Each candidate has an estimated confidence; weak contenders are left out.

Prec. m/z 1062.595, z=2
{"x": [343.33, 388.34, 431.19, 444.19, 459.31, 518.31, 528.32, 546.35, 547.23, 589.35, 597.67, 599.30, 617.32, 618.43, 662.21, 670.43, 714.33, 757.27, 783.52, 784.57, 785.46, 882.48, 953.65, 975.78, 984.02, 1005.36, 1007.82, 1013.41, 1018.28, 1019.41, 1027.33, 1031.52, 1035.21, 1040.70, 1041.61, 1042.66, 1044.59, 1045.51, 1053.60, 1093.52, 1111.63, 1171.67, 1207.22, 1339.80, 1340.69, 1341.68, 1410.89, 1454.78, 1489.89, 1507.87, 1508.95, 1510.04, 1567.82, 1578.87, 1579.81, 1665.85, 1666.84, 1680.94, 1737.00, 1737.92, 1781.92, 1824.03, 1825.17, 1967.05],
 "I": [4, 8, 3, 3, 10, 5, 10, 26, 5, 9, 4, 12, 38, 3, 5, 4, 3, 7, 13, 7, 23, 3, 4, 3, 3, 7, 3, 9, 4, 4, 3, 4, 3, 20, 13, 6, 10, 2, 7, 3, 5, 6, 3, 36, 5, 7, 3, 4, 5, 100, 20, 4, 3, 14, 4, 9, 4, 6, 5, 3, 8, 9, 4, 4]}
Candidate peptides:
1) [TMT6plex]-ASASAPAPASATEILLTPAR (near certain)
Mods: a TMT 6/10/11-plex tag on the N-terminus; Bonds covered: 16 of 19; Precursor neutral mass: 2123.175 Da
What each peak is: 343.33 y3+ +PAR, 444.19 y4+ +T, 670.43 y6+ +LL, 783.52 y7+ +I, 1171.67 y11+, 1339.80 y13+ +PA, 1410.89 y14+ +A, 1507.87 y15+ +P, 1578.87 y16+ +A, 1665.85 y17+ +S, 1737.00 y18+ +A, 1824.03 y19+ +S, 388.34 b2+ +[TMT6plex]-AS, 459.31 b3+ +A, 546.35 b4+ +S, 617.32 b5+ +A, 714.33 b6+ +P, 785.46 b7+ +A, 882.48 b8+ +P, 953.65 b9+ +A, 1040.70 b10+ +S, 1111.63 b11+ +A, 1341.68 b13+ +TE, 1454.78 b14+ +I, 1567.82 b15+ +L, 1680.94 b16+ +L, 1781.92 b17+ +T, 1489.89 y15-H2O+, 528.32 b4-H2O+, 599.30 b5-H2O+, 1093.52 b11-H2O+, 431.19 a3+, 518.31 a4+, 589.35 a5+, 1053.60 prec-H2O++, 547.23 b4+ iso1, 618.43 b5+ iso1, 784.57 y7+ iso1, 1041.61 b10+ iso1, 1340.69 y13+ iso1, 1508.95 y15+ iso1, 1579.81 y16+ iso1, 1666.84 y17+ iso1, 1737.92 y18+ iso1, 1825.17 y19+ iso1

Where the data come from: Species sampled: Homo sapiens. Conditions of this sample: fraction: 2. Digestion protease: trypsin. Recorded with CID fragmentation (instrument: Orbitrap Fusion Lumos). Fragments were measured at unit resolution, so match them within 0.5 m/z.